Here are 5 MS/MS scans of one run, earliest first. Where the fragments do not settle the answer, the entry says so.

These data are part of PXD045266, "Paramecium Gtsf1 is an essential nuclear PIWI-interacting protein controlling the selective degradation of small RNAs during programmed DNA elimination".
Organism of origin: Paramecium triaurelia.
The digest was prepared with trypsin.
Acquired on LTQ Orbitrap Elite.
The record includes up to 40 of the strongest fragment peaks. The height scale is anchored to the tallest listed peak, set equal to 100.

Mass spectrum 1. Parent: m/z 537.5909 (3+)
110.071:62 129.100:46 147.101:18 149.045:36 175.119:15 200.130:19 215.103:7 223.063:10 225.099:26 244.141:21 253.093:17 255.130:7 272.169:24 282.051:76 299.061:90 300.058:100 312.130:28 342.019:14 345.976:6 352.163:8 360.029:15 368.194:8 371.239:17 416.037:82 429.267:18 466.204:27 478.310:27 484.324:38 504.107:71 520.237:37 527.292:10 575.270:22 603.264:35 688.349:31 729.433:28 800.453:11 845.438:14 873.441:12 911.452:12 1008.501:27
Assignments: none
Rank 1: unidentified

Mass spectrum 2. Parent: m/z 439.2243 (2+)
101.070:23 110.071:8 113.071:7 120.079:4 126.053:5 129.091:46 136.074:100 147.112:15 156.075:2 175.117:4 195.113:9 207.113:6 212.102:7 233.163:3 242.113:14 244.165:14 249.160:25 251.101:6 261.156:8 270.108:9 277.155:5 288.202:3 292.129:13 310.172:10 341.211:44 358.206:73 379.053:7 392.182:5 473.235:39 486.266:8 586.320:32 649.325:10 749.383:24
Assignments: y1 +K (147.112) | y2 +N (261.156) | y3 +P (358.206) | y4 +D (473.235) | y5 +I (586.320) | y6 +Y (749.383) | b3 +GAY (292.129) | a2 (101.070) | internal PN (212.102) | internal YI-28 (249.160) | internal YI (277.155) | internal YID (392.182) | imm. Y (136.074)
Rank 1: GAYIDPNK (95%)

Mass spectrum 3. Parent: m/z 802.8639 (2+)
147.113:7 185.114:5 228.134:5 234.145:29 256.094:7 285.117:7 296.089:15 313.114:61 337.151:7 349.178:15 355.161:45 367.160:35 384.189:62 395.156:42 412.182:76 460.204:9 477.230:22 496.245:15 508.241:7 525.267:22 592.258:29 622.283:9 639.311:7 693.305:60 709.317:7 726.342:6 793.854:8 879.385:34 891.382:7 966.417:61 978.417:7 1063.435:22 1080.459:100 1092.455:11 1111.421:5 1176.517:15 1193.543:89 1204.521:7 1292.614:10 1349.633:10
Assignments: none
Rank 1: unassigned

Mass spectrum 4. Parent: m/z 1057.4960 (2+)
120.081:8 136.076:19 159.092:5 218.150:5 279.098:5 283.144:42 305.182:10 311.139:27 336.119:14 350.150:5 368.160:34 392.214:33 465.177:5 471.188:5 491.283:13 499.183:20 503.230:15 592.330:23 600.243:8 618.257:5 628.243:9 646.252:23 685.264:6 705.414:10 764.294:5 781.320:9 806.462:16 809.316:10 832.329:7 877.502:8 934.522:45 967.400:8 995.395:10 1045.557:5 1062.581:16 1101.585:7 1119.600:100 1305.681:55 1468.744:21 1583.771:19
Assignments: none
Rank 1: unidentified

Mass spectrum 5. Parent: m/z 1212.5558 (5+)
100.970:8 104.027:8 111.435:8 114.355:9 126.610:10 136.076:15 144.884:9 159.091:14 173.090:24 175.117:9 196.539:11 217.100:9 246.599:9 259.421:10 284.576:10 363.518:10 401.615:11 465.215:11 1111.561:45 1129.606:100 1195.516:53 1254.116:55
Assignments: none
Rank 1: unidentified